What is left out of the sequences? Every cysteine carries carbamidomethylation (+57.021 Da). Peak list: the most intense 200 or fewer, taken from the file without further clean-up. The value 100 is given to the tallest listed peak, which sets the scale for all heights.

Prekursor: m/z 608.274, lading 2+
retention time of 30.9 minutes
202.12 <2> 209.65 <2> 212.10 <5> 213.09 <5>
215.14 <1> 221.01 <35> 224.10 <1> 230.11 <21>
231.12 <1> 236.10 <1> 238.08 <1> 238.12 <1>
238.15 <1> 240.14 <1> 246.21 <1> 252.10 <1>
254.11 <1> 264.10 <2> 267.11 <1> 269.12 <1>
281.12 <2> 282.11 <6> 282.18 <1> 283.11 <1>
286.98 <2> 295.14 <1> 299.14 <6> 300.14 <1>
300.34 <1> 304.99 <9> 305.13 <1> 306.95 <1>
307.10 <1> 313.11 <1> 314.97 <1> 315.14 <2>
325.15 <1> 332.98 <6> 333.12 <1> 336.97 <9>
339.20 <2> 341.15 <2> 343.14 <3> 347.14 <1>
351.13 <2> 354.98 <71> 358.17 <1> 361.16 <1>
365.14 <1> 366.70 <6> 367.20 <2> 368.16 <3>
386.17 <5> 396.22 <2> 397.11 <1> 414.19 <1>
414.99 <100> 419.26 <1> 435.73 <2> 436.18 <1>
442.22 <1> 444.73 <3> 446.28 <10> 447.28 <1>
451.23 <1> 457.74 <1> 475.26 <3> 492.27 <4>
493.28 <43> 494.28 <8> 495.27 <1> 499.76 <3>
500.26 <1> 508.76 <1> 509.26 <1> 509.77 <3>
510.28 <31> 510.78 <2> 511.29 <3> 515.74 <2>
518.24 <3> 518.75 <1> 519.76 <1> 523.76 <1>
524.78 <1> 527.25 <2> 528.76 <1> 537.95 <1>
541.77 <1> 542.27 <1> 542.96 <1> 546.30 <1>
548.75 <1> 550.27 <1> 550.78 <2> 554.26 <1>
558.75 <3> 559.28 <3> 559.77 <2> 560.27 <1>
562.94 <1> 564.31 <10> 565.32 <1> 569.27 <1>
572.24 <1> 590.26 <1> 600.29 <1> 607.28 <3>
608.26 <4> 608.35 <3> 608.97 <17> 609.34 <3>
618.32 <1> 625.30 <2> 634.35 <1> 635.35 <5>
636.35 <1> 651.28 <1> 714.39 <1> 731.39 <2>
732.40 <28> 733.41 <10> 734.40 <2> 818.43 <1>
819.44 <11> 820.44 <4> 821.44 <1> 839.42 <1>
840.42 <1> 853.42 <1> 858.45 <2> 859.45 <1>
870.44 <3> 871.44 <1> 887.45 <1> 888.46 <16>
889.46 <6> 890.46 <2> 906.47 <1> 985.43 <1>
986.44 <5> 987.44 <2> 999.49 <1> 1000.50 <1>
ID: TQS(ph)SPAAPGGMK(+4)
Reliability: secure, 99%
Modified residues: phosphorylation on S3 and a SILAC label on K12 | Formula: C46H75[2H]4N14O20PS | Calculated monoisotopic mass: 1214.5304 Da | Explained intensity: 35% | Backbone bonds with an ion: 9 of 11 | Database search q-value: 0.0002 | Protein match: Histone deacetylase 5 (HDAC5, Q9UQL6) | Organism: Homo sapiens | Residues the ladder does not order: T1-Q2, M11-K12
Annotation: 493.28: y5, 732.40: y8, 230.11: b2, 888.46: y10-H3PO4, 819.44: y9, 733.41: y8 iso1, 564.31: y6, 494.28: y5 iso1, 299.14: b3-H3PO4, 889.46: y10-H3PO4 iso1, 366.70: y8^2, 386.17: b4-H3PO4, 213.09: b2-NH3, 635.35: y7, 212.10: b2-H2O, 986.44: y10, 820.44: y9 iso1, 343.14: internal PGGM, 444.73: y10-H3PO4^2, 559.28: p-H3PO4^2, 625.30: b7-H3PO4, 987.44: y10 iso1, 202.12: a2, 367.20: y8^2 iso1, 396.22: y4, 734.40: y8 iso2, 890.46: y10-H3PO4 iso2, 339.20: y3, 231.12: b2 iso1, 565.32: y6 iso1, 397.11: b3, 636.35: y7 iso1, 282.18: y2, 618.32: y7-NH3, 240.14: internal PAA, 554.26: b6-H3PO4, 548.75: y11-H2O^2, 821.44: y9 iso2, 300.14: b3-H3PO4 iso1, 451.23: internal PAAPGG

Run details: Organism: Homo sapiens. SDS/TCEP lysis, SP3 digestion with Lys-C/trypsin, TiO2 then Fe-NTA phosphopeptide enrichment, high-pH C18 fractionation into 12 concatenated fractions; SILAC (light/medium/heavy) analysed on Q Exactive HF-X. The sample: strain: Jurkat (CD22BBz CAR clone) co-incubated with NALM6; material: cells; time: 15 min co-incubation; extract: phosphopeptides (TiO2 and Fe-NTA enrichment); fraction: high pH fraction 11. The sample was digested using trypsin. Fragmentation by HCD; spectra measured on Q Exactive HF-X.